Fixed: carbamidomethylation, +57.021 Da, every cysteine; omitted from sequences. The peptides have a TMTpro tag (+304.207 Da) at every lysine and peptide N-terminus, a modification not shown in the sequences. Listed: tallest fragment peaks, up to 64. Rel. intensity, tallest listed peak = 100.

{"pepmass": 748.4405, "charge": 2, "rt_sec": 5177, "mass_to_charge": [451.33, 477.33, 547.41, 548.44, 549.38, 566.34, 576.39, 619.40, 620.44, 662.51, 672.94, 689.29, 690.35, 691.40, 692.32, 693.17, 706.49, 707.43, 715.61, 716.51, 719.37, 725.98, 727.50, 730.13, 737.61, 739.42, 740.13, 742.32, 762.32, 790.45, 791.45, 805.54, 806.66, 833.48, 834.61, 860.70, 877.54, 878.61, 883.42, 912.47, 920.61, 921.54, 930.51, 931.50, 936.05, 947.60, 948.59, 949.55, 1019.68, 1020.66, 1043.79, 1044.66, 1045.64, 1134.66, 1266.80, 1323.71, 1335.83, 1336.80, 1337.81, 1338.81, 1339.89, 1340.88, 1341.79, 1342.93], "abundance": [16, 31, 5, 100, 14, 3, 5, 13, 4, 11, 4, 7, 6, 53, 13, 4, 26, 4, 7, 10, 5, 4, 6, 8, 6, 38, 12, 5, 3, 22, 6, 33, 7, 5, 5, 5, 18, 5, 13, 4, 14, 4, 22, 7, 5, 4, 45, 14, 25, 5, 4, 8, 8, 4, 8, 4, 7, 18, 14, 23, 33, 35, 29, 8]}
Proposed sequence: GDVDVSAPK
Estimated confidence: 99%
Modified residues: only the fixed ones; Monoisotopic mass: 1494.8539 Da; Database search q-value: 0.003; Source protein: Neuroblast differentiation-associated protein AHNAK (AHNAK, Q09666); Location: 2328-2336; Species: Homo sapiens; Observed mass: 1494.866 Da; Stretches of unproven order: none
Fragment annotation:
- y2 or a3, 548.44
- b4, 691.40
- b7, 948.59
- precursor-18^2, 739.42
- y5, 805.54
- b2, 477.33
- y4, 706.49
- y7, 1019.68
- b5, 790.45
- b7-18, 930.51
- b6, 877.54
- y1, 451.33
- y6, 920.61
- b7 iso1, 949.55
- y3, 619.40
- b4 iso1, 692.32
- b8, 1045.64
- b7-18 iso1, 931.50
- y5 iso1, 806.66
- b5 iso1, 791.45
- b3, 576.39
- b6 iso1, 878.61
- y7 iso1, 1020.66
- y3 iso1, 620.44
- y6 iso1, 921.54
- y4 iso1, 707.43
- y8, 1134.66

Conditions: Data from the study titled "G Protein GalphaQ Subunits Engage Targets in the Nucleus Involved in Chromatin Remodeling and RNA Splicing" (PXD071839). Taxonomy: Homo sapiens. Sample conditions: strain: HEK293A; material: cells; extract: streptavidin pulldown of biotinylated proteins; multiplexed conditions: Galphaq(Q209L)-TurboID, Galphaq(wild type)-TurboID, TurboID-CaaX control. Proteins were proteolysed with trypsin. Which instrument and fragmentation? Orbitrap Fusion and CID. Low-resolution MS/MS; allow 0.5 m/z on fragment masses.